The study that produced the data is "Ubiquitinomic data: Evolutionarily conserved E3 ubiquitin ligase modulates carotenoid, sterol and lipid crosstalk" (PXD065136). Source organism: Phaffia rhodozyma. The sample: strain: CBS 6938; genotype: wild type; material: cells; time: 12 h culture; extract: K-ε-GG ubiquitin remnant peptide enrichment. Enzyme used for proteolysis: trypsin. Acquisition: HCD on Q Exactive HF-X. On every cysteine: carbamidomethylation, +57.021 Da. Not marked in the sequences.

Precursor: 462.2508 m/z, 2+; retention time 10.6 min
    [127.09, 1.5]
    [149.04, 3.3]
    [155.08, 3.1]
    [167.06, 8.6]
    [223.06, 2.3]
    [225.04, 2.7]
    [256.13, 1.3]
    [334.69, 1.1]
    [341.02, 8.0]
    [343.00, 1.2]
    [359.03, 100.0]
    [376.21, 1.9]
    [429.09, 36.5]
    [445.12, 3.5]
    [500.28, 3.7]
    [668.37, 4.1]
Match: GPTPAPAAGGK
Confidence: probable
Error: -0.2 ppm | Protein match: Zinc finger protein 706 (A0A0F7SG17) | Taxon: Phaffia rhodozyma | Stretches of unproven order: G1-P2, P4-A5, P6-K11
Matched peaks:
668.37  y8
500.28  y6
155.08  b2
376.21  y9-H2O^2
127.09  a2
256.13  b3
334.69  y8^2